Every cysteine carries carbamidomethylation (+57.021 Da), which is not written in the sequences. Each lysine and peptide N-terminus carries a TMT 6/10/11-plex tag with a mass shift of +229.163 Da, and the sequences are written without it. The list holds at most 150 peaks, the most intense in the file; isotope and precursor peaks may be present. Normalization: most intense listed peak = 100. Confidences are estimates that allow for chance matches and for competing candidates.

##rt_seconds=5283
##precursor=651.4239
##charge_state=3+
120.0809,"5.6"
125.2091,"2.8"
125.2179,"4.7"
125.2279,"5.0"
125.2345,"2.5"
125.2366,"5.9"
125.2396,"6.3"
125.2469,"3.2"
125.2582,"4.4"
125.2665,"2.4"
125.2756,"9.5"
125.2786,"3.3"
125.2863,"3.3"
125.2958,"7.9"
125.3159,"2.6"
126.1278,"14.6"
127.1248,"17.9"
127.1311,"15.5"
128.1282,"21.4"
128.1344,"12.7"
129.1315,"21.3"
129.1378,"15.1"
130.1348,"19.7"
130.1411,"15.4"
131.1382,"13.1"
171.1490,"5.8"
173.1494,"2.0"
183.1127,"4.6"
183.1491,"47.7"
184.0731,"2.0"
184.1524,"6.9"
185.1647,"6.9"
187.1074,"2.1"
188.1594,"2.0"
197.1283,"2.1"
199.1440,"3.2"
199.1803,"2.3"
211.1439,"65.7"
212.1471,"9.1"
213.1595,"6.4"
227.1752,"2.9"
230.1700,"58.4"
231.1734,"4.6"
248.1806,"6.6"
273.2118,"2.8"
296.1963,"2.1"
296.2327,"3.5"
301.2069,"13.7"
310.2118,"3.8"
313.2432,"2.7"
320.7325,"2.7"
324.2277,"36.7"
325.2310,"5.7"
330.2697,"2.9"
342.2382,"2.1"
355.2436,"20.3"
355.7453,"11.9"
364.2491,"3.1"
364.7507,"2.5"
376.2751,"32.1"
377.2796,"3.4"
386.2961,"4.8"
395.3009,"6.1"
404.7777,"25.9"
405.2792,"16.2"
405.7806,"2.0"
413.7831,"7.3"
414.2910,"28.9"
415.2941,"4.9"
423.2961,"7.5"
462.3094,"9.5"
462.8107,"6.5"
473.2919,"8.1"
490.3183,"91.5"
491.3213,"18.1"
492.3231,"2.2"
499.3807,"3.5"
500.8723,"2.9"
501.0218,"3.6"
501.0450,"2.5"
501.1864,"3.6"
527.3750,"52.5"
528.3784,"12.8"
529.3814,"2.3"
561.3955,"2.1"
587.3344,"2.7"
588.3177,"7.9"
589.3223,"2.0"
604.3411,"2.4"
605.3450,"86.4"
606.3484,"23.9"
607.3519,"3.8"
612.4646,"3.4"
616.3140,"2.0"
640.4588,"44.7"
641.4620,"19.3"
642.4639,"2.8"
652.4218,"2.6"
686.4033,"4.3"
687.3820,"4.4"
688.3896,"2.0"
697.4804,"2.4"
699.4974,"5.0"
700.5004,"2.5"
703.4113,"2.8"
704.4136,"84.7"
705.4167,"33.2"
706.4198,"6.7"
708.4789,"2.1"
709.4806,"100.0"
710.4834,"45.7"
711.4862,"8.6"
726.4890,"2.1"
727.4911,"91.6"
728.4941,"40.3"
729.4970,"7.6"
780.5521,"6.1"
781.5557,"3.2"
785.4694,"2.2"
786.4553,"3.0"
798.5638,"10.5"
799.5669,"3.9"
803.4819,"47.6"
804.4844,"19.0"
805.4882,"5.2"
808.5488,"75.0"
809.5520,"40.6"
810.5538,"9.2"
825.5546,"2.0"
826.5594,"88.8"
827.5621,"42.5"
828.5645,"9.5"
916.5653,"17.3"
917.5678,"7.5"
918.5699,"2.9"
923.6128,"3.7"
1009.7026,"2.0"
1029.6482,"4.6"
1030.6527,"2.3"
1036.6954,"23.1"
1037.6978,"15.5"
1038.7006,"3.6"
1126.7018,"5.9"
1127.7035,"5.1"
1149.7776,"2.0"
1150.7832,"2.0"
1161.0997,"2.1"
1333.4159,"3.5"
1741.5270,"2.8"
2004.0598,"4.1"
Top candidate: AILLSVPLLVVDNK
Chance of being right: 99%
Other candidates: n/a
Chemical formula: C86[13C]8H164N18[15N]2O23; Theoretical neutral mass: 1951.2487 Da; Bonds covered: 13 of 13; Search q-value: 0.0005; Neutral mass: 1951.250 Da; Stretches of unproven order: none
Fragment matches: 126.1278 -> tag reporter; 127.1248 -> tag reporter; 127.1311 -> tag reporter; 128.1282 -> tag reporter; 128.1344 -> tag reporter; 129.1315 -> tag reporter; 129.1378 -> tag reporter; 130.1348 -> tag reporter; 130.1411 -> tag reporter; 131.1382 -> tag reporter; 171.1490 -> internal-VV-CO; 183.1491 -> internal-PL-CO; 184.1524 -> internal-PL-CO M+1; 185.1647 -> internal-LV-CO; 187.1074 -> internal-SV; 197.1283 -> internal-VP; 199.1440 -> internal-VV; 199.1803 -> internal-IL-CO; 211.1439 -> internal-PL; 212.1471 -> internal-PL M+1; 213.1595 -> internal-LV; 227.1752 -> internal-IL; 230.1700 -> whole tag; 231.1734 -> whole tag M+1; 273.2118 -> a1+; 301.2069 -> b1+; 310.2118 -> internal-VPL; 324.2277 -> internal-PLL; 325.2310 -> internal-PLL M+1; 376.2751 -> y1+; 377.2796 -> y1+ M+1; 386.2961 -> a2+; 414.2910 -> b2+; 415.2941 -> b2+ M+1; 423.2961 -> internal-VPLL; 473.2919 -> y2-NH3+; 490.3183 -> y2+; 491.3213 -> y2+ M+1; 492.3231 -> y2+ M+2; 499.3807 -> a3+; 527.3750 -> b3+; 528.3784 -> b3+ M+1; 529.3814 -> b3+ M+2; 587.3344 -> y3-H2O+; 588.3177 -> y3-NH3+; 589.3223 -> y3-NH3+ M+1; 605.3450 -> y3+; 606.3484 -> y3+ M+1; 607.3519 -> y3+ M+2; 612.4646 -> a4+; 640.4588 -> b4+; 641.4620 -> b4+ M+1; 642.4639 -> b4+ M+2; 686.4033 -> y4-H2O+; 687.3820 -> y4-NH3+; 688.3896 -> y4-NH3+ M+1; 699.4974 -> a5+; 700.5004 -> a5+ M+1; 704.4136 -> y4+; 705.4167 -> y4+ M+1; 706.4198 -> y4+ M+2; 709.4806 -> b5-H2O+; 710.4834 -> b5-H2O+ M+1; 711.4862 -> b5-H2O+ M+2; 727.4911 -> b5+; 728.4941 -> b5+ M+1; 729.4970 -> b5+ M+2; 785.4694 -> y5-H2O+; 786.4553 -> y5-NH3+; 798.5638 -> a6+; 799.5669 -> a6+ M+1; 803.4819 -> y5+; 804.4844 -> y5+ M+1; 805.4882 -> y5+ M+2; 808.5488 -> b6-H2O+; 809.5520 -> b6-H2O+ M+1; 810.5538 -> b6-H2O+ M+2; 826.5594 -> b6+; 827.5621 -> b6+ M+1; 828.5645 -> b6+ M+2; 916.5653 -> y6+; 917.5678 -> y6+ M+1; 918.5699 -> y6+ M+2; 923.6128 -> b7+; 1029.6482 -> y7+; 1030.6527 -> y7+ M+1; 1036.6954 -> b8+; 1037.6978 -> b8+ M+1; 1038.7006 -> b8+ M+2; 1126.7018 -> y8+; 1127.7035 -> y8+ M+1; 1149.7776 -> b9+; 1150.7832 -> b9+ M+1

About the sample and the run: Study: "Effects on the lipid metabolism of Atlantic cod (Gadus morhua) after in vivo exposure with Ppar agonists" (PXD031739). In terms of species, the sample is from Gadus morhua. Proteins were cut into peptides with trypsin. Tandem mass spectra were obtained on Q Exactive by means of HCD fragmentation.